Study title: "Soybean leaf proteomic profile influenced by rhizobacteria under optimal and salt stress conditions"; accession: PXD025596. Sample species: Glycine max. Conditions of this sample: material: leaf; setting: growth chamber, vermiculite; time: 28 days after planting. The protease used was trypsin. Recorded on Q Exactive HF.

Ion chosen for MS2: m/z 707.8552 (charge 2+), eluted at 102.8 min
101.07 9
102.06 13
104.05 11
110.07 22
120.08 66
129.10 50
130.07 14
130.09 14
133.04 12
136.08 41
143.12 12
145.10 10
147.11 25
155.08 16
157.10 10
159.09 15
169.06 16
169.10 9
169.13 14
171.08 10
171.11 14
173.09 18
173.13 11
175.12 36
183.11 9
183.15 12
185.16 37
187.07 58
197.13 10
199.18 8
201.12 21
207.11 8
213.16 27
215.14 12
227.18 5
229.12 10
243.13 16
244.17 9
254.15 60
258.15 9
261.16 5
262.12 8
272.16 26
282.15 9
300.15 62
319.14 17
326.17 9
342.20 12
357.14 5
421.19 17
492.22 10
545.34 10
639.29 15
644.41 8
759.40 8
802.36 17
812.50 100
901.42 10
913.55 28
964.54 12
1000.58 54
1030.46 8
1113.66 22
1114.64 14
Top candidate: ATVLEVYFAC(+57.02)NK - 99%
Calculated monoisotopic mass: 1413.6962 Da
Error: -0.3 ppm
Cleavages seen: 10 of 11
Ion assignments:
y1: 147.11
y2: 261.16
y3: 421.19
y4: 492.22
y5: 639.29
y6: 802.36
y7: 901.42
y8: 1030.46
b2: 173.09
b3: 272.16
y1-H2O: 129.10
y1-NH3: 130.09
b2-H2O: 155.08
b3-H2O: 254.15
a2: 145.10
a3: 244.17
int(VLE): 342.20
imm. E: 102.06
imm. F: 120.08
imm. C(cam): 133.04
imm. Y: 136.08
Likely interfering peptide: EGILSTPAVSAVIR (2+), giving y1 175.12, b2 187.07, b3 300.15, y5 545.34, y6 644.41, y8 812.50, y9 913.55, y10 1000.58, y11 1113.66